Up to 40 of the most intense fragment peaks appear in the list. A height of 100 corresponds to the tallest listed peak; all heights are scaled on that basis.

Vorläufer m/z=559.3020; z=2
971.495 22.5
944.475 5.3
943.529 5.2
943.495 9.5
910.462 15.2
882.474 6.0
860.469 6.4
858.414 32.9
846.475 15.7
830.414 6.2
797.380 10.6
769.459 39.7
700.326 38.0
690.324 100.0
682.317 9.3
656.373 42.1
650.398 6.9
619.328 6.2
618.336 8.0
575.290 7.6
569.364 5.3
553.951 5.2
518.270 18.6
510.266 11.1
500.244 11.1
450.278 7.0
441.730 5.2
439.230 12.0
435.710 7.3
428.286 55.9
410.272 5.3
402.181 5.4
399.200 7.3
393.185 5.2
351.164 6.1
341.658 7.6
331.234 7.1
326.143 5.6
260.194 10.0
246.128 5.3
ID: (cam)-DVFRDPALK
ID confidence: more likely than not, 70%
Also possible: none
Peak annotations:
| m/z | ion |
|---|---|
| 260.194 | y2 |
| 331.234 | y3 |
| 428.286 | y4 |
| 518.270 | internal-VFRD |
| 575.290 | b4 |
| 690.324 | b5 |
| 830.414 | a7 |
| 846.475 | y7 |
| 858.414 | b7 |
| 943.495 | a8 |
| 971.495 | b8 |

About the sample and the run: The sample material stems from Homo sapiens. The sample: strain: FreeStyle 293-F; material: cells; treatment: vehicle (DMSO); time: 10 min. The protease used was trypsin.